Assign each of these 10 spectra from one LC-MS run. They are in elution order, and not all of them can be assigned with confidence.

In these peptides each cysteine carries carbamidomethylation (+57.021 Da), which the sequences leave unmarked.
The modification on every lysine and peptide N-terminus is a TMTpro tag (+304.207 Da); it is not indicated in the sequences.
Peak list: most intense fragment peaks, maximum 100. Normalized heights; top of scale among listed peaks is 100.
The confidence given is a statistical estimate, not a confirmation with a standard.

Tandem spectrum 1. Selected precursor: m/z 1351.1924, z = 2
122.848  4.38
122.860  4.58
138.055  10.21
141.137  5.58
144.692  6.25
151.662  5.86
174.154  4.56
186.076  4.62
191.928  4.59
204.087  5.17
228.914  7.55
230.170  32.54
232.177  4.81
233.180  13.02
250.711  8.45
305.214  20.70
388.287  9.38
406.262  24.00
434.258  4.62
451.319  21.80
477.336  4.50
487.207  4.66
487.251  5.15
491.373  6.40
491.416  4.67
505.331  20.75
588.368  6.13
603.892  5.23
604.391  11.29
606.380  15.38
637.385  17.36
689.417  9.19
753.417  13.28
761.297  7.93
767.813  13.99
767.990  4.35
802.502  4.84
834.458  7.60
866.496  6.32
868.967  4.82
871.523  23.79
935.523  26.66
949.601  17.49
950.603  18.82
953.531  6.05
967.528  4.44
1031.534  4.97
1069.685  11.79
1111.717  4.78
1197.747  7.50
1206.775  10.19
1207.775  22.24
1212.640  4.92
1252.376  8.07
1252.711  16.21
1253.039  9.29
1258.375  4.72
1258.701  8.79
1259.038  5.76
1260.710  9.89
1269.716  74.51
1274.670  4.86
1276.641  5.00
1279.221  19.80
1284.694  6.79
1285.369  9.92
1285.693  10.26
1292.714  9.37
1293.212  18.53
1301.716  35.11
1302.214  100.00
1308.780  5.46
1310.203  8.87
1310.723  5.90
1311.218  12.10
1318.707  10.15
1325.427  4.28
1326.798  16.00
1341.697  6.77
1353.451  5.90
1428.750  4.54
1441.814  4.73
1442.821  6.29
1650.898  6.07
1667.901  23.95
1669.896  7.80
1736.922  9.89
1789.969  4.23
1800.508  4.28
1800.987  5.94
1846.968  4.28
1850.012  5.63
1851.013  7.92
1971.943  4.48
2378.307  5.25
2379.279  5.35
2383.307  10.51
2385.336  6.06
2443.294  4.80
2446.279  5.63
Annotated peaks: 305.21 -> tag ion; 406.26 -> b1; 451.32 -> y1; 477.34 -> a2; 505.33 -> b2; 588.37 -> b3-18; 606.38 -> b3; 637.39 -> y3; 689.42 -> b4-64; 753.42 -> b4; 802.50 -> b5-64; 834.46 -> y9^2; 866.50 -> b5; 868.97 -> y10-98^2; 935.52 -> b6-98; 1031.53 -> internal PEDEQK; 1069.69 -> y4; 1197.75 -> y5; 1276.64 -> b9-98; 1301.72 -> p-98^2; 1302.21 -> p-98^2 M+1; 1308.78 -> y6-18; 1318.71 -> p-64^2; 1326.80 -> y6; 1341.70 -> p-18^2; 1441.81 -> y7; 1442.82 -> y7 M+1; 1650.90 -> y9-17; 1667.90 -> y9; 1736.92 -> y10-98; 1850.01 -> y11-98; 1851.01 -> y11-98 M+1
Best match: TVTM[Oxidation]IS[Phospho]PEDEQKGEK as its M+1 isotope
Confidence: 99%
Explained intensity: 42%; Measured neutral mass: 2700.370 Da (M+1 peak); Stretches of unproven order: P7-E8, G13-E14

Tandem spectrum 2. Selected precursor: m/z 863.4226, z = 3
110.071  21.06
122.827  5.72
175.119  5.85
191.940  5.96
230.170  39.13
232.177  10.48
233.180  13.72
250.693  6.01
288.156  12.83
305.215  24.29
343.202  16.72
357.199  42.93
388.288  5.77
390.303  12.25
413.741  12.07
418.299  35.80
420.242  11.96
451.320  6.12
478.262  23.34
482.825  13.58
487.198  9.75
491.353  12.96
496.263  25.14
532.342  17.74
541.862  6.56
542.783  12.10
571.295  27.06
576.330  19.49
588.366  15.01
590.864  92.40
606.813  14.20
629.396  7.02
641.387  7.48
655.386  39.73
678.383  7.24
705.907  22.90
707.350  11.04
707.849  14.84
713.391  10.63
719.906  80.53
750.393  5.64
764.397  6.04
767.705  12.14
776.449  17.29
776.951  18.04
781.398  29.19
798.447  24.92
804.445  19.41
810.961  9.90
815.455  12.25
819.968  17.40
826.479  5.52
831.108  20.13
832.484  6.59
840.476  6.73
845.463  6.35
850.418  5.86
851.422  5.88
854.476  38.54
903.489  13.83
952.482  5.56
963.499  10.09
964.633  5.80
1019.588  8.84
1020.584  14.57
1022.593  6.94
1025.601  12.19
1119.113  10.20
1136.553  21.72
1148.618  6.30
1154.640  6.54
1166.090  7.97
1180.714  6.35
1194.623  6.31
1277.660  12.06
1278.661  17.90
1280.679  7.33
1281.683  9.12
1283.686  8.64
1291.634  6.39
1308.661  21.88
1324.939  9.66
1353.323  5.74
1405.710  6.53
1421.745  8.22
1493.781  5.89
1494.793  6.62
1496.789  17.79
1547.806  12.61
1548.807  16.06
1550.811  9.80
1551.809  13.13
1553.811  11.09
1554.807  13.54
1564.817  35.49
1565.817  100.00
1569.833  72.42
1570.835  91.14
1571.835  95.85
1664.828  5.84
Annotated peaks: 110.07 -> imm(H); 175.12 -> y1; 305.22 -> tag ion; 357.20 -> b4^2; 413.74 -> b5^2; 420.24 -> b1; 478.26 -> b6^2; 496.26 -> y4; 542.78 -> b7^2; 571.30 -> b8^2; 576.33 -> b3; 606.81 -> b9^2; 707.35 -> b12^2; 707.85 -> b12^2 M+1; 713.39 -> b4; 781.40 -> y7; 826.48 -> b5; 850.42 -> y8-98; 851.42 -> y8-98 M+1; 963.50 -> y9-98; 1277.66 -> y13-98; 1278.66 -> y13-98 M+1; 1405.71 -> y15-98
Best match: DVGHLEEGASGGLLS[Phospho]PSTPHSR as its M+1 isotope
Confidence: 95%
Explained intensity: 20%; Organism: Mus musculus; Measured neutral mass: 2587.246 Da (M+1 peak); Stretches of unproven order: V2-G3, S10-G12, L13-S15, P16-T18, P19-S21

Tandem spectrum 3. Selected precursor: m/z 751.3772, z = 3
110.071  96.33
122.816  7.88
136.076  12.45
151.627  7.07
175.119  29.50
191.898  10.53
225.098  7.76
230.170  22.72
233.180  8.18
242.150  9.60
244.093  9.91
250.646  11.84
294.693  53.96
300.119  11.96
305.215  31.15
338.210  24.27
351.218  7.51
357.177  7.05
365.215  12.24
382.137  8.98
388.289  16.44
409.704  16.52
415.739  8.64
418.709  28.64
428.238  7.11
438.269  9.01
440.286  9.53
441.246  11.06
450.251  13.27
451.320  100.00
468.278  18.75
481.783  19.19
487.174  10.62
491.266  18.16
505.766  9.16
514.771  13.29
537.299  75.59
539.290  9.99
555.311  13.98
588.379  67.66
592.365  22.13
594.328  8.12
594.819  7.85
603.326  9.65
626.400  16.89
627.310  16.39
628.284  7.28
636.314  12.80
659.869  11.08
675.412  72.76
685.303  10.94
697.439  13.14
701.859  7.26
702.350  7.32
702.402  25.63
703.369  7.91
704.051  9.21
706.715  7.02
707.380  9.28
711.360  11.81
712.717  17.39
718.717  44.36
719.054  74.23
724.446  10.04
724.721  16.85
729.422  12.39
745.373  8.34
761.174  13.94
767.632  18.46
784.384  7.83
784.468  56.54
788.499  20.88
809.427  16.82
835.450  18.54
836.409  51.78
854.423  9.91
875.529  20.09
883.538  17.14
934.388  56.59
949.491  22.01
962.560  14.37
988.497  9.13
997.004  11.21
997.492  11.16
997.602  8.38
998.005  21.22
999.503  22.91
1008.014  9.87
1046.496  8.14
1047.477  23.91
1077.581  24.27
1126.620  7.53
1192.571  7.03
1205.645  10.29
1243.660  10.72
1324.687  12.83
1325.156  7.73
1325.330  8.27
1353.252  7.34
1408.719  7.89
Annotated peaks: 110.07 -> imm(H); 136.08 -> imm(Y); 225.10 -> internal SH; 242.15 -> internal IQ; 244.09 -> internal QD; 294.69 -> y2^2; 300.12 -> internal PSD; 305.22 -> tag ion; 338.21 -> y3^2; 357.18 -> internal DIQ; 438.27 -> y5^2; 440.29 -> a1; 451.32 -> y1; 468.28 -> b1; 481.78 -> y6^2; 537.30 -> b2-98; 588.38 -> y2; 594.82 -> y8-17^2; 603.33 -> y8^2; 659.87 -> y9^2; 675.41 -> y3; 718.72 -> p-98^3; 719.05 -> p-98^3 M+1; 745.37 -> p-18^3; 788.50 -> y4; 809.43 -> y12^2; 836.41 -> b5-98; 875.53 -> y5; 934.39 -> b5; 949.49 -> b6-98; 962.56 -> y6; 1047.48 -> b6; 1077.58 -> y7; 1192.57 -> b8-98; 1205.65 -> y8
Best match: YS[Phospho]PSDIQDSSLSHK
Confidence: 70%
Also possible: YSPS[Phospho]DIQDSSLSHK (30%)
The fragments leave the site open.
Organism: Mus musculus; Measured neutral mass: 2251.110 Da

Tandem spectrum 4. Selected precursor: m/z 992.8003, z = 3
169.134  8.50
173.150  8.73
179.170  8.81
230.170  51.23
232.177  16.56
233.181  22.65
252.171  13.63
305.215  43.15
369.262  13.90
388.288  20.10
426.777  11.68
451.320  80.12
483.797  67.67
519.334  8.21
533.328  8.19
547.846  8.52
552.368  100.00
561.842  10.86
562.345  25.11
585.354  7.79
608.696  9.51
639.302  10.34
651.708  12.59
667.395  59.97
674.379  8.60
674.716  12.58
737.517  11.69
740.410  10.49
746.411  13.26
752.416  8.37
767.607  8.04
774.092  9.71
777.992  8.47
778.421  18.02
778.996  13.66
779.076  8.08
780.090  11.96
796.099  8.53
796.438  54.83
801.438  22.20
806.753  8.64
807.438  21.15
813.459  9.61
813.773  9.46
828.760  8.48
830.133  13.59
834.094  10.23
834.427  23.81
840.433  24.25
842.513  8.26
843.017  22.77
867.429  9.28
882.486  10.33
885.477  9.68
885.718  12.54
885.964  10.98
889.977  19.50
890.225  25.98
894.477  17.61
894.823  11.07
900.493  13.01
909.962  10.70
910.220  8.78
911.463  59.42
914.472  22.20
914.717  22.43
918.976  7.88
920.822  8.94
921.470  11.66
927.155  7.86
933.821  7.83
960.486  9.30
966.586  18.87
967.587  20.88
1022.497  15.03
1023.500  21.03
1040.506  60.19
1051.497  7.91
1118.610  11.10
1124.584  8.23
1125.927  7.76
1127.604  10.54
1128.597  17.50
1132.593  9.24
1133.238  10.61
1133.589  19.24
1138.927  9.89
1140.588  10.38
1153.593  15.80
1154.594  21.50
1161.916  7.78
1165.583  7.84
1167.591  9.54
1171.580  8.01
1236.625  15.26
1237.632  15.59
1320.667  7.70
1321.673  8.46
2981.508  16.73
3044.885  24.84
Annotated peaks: none
Best match: unidentified
Measured neutral mass: 2975.379 Da

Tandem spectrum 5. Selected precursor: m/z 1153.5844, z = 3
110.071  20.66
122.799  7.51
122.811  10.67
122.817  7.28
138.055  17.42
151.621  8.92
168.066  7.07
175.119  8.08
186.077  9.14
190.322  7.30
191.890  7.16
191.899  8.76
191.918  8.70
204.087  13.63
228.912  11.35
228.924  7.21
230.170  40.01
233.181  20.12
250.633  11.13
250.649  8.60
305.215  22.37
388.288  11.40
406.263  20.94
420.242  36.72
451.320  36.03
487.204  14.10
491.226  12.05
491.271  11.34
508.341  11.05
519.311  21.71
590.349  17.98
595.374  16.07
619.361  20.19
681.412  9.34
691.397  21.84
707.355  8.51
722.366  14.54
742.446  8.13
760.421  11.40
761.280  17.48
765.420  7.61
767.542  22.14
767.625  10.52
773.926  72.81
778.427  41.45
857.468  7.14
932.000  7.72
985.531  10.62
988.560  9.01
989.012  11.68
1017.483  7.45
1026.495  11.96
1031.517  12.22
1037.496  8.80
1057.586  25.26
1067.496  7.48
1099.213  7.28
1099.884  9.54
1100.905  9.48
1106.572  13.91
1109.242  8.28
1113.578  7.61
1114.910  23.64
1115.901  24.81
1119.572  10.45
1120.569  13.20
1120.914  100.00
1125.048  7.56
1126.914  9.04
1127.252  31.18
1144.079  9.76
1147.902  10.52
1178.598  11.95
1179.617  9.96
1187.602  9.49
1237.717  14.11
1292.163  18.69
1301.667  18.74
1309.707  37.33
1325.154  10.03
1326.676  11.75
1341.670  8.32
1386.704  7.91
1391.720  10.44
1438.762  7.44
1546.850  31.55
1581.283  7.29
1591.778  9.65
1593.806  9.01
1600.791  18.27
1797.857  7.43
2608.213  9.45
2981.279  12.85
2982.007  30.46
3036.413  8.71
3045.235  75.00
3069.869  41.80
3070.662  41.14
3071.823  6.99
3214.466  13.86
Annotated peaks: 305.22 -> tag ion; 420.24 -> b1; 451.32 -> y1; 519.31 -> b2; 590.35 -> b3; 681.41 -> y3; 691.40 -> b4; 760.42 -> b5-18; 778.43 -> b5; 857.47 -> b6-18; 988.56 -> b7; 1057.59 -> b8-98
Best match: DVATSPIS[Phospho]PTENNTTPPDALTRNTEK as its M+1 isotope
Confidence: 70%
Also possible: DVATSPISPTENNTT[Phospho]PPDALTRNTEK as its M+1 isotope (5%)
The fragments leave the site open.
Measured neutral mass: 3457.731 Da (M+1 peak)

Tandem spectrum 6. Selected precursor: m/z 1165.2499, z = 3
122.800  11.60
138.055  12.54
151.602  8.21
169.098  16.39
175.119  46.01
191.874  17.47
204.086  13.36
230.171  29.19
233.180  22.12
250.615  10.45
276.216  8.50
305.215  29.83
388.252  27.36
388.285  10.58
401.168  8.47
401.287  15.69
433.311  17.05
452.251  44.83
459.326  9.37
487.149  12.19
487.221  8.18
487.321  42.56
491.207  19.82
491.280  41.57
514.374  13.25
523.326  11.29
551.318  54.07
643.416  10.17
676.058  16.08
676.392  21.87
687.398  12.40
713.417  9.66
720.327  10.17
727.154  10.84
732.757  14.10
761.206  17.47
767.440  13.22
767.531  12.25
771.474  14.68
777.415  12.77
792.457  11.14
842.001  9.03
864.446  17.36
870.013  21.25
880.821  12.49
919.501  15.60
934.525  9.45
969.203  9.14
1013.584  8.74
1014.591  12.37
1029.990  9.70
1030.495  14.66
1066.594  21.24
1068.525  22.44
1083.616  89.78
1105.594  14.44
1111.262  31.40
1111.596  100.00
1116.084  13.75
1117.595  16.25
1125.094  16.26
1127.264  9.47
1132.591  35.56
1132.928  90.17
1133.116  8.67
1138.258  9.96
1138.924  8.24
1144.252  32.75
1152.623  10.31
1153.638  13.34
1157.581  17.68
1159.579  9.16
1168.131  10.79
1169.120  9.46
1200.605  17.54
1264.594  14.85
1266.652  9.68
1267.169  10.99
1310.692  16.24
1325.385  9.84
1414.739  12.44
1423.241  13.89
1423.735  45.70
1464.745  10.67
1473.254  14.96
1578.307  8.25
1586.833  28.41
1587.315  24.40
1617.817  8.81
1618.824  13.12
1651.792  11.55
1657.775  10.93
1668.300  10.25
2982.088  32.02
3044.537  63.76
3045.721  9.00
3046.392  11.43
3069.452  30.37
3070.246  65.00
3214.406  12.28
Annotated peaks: 175.12 -> y1; 305.22 -> tag ion; 401.17 -> internal PTSD; 401.29 -> y3; 452.25 -> b1; 487.32 -> b2-64; 514.37 -> y4; 523.33 -> a2; 551.32 -> b2; 643.42 -> y5; 713.42 -> b4-64; 771.47 -> y6; 777.42 -> b4; 864.45 -> b5; 870.01 -> y13-98^2; 934.53 -> y14-98^2; 1066.59 -> y9-17; 1083.62 -> y9; 1132.59 -> p-98^3; 1132.93 -> p-98^3 M+1; 1159.58 -> p-17^3; 1200.61 -> b9-64; 1423.24 -> y23-98^2; 1423.74 -> y23-98^2 M+1; 1657.78 -> b12
Best match: M[Oxidation]VPESPTSDYTEGPKS[Phospho]PSQQEILLR
Confidence: 98%
Error: -1.9 ppm; Explained intensity: 35%; Organism: Mus musculus; Measured neutral mass: 3492.728 Da; Stretches of unproven order: P3-E4, P6-E12, G13-S16, P17-Q19

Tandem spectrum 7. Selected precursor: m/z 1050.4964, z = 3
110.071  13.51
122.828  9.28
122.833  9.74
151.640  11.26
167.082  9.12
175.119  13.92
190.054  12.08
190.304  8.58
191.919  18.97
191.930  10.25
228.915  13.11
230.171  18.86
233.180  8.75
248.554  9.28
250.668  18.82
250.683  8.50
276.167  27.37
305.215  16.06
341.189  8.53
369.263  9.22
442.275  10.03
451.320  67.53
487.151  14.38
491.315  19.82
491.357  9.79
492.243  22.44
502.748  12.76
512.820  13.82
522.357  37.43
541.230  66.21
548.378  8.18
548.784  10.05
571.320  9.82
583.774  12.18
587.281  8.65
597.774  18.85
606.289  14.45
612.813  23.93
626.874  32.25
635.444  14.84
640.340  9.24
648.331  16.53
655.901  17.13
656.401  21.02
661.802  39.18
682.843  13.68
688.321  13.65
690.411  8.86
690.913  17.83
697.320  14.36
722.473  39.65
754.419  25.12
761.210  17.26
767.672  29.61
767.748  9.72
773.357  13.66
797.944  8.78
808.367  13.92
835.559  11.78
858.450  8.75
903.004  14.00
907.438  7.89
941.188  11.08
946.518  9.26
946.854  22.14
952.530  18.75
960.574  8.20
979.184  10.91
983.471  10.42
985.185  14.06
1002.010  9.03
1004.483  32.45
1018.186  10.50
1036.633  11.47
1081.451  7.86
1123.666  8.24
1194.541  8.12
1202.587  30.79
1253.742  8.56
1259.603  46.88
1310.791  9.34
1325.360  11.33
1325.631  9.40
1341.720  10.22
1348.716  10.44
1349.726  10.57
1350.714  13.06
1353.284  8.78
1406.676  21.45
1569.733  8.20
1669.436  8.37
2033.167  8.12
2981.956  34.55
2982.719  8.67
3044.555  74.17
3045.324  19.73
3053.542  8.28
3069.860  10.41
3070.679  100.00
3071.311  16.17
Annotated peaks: 305.22 -> tag ion; 369.26 -> b1^2; 451.32 -> y1; 512.82 -> b4^2; 522.36 -> y2; 626.87 -> b6^2; 635.44 -> y3; 722.47 -> y4; 754.42 -> b9-98^2; 835.56 -> y5; 1036.63 -> y7; 1123.67 -> y8
Best match: KSAELDAS[Phospho]DSS[Phospho]S[Phospho]SSNLSLAK
Confidence: 50%
Also possible: KSAELDAS[Phospho]DS[Phospho]SS[Phospho]SSNLSLAK (20%); KSAELDAS[Phospho]DS[Phospho]S[Phospho]SSSNLSLAK (15%)
The fragments leave the site open.
Organism: Mus musculus; Measured neutral mass: 3148.467 Da

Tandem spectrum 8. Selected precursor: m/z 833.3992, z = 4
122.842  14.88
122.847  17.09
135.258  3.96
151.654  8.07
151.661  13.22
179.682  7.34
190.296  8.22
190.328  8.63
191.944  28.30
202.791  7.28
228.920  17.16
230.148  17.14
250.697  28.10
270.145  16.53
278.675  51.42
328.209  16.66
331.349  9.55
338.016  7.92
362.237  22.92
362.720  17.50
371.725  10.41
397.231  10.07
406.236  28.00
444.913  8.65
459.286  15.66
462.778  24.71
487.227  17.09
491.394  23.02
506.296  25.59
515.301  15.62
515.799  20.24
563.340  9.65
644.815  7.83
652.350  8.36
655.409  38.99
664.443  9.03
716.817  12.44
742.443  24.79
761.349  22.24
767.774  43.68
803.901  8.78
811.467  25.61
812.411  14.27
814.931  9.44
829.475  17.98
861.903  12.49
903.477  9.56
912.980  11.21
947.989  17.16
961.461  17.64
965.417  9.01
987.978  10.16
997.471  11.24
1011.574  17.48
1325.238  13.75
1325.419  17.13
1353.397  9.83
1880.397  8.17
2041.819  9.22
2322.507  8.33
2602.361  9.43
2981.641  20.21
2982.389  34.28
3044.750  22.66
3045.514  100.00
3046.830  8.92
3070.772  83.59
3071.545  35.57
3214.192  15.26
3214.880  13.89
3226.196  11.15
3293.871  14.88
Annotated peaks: 362.24 -> b1; 459.29 -> b2; 655.41 -> b4; 664.44 -> y3; 716.82 -> y9-98^2; 742.44 -> b5; 811.47 -> b6-18; 829.48 -> b6; 1011.57 -> b8-18
Best match: GPPVSSLSLASLNTGDS[Phospho]ES[Phospho]VHS[Phospho]GKR
Confidence: 60%
Measured neutral mass: 3329.568 Da

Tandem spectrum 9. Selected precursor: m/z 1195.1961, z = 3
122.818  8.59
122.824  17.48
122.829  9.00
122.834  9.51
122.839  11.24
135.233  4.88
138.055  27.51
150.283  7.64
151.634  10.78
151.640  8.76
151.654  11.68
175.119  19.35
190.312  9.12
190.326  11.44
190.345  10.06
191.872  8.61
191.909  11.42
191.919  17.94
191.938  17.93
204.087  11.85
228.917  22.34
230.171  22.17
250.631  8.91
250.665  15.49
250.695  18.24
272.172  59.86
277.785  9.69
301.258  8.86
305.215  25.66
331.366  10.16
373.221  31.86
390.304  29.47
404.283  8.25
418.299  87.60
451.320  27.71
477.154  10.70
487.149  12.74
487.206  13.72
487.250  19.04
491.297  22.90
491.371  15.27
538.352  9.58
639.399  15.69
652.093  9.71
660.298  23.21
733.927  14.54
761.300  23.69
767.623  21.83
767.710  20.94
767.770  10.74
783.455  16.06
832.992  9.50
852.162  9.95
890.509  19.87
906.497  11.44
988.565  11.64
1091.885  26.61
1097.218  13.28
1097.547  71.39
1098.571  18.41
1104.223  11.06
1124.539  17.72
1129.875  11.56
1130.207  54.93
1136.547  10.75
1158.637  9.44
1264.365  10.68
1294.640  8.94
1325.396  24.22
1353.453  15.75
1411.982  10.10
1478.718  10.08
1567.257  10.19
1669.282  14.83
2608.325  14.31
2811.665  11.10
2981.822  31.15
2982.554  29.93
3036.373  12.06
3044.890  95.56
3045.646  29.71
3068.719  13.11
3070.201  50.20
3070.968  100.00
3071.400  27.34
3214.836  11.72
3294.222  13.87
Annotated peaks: 175.12 -> y1; 272.17 -> y2; 305.22 -> tag ion; 373.22 -> y3; 390.30 -> a1; 418.30 -> b1; 660.30 -> y6; 733.93 -> b8^2; 783.46 -> b9^2; 832.99 -> b10^2; 890.51 -> b11^2; 988.57 -> b13-98^2
Best match: LPSSTDKEVVDT[Phospho]LSNGS[Phospho]ET[Phospho]DGDDTPR
Confidence: 30%
Also possible: LPSSTDKEVVDT[Phospho]LS[Phospho]NGS[Phospho]ETDGDDTPR (30%); LPSSTDKEVVDT[Phospho]LS[Phospho]NGSET[Phospho]DGDDTPR (20%); LPSSTDKEVVDTLS[Phospho]NGS[Phospho]ET[Phospho]DGDDTPR (10%)
The fragments leave the site open.
Organism: Mus musculus; Measured neutral mass: 3582.566 Da

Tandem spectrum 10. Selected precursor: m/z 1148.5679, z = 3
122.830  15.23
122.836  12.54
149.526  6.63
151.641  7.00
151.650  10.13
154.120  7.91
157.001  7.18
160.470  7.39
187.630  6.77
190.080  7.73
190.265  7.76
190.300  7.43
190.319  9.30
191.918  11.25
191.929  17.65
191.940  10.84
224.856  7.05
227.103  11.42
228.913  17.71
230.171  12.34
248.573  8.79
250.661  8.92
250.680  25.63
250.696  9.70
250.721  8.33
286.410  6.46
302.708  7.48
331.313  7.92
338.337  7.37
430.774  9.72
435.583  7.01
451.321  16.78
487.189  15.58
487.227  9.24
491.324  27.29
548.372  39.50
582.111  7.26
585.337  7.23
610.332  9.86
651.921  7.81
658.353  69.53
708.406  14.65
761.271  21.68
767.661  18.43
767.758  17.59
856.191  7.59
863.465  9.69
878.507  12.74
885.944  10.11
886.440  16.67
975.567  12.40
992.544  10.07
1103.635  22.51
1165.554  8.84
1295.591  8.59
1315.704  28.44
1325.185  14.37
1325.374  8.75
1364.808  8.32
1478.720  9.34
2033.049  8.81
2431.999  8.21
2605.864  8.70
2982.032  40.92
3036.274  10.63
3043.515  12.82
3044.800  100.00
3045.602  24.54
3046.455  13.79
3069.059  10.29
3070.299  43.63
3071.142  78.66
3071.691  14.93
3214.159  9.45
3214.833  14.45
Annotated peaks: 451.32 -> y1; 548.37 -> y2; 658.35 -> y9^2; 708.41 -> y3; 863.47 -> b5; 878.51 -> y5; 1295.59 -> b9; 1315.70 -> y9
Best match: SM[Oxidation]PNLGDEMLS[Phospho]PITLEPPQN[Deamidated]GLCPK
Confidence: 60%
Also possible: SM[Oxidation]PNLGDEMLS[Phospho]PITLEPPQ[Deamidated]NGLCPK (25%)
Organism: Mus musculus; Measured neutral mass: 3442.682 Da

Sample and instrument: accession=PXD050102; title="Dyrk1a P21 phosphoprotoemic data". Sample species: Mus musculus. The study characterises knock-in mice carrying a human autism-linked Dyrk1a frameshift mutation (I48K) and tests whether early chronic lithium treatment rescues their phenotypes. Whole-brain phospho-proteomes were compared between wild-type and mutant mice, vehicle- or lithium-treated, at postnatal day 21. Only two fraction runs are deposited, so each run likely holds several conditions. Protein cleavage by trypsin. The peptide ions were fragmented by HCD; the mass spectrometer was Orbitrap Fusion.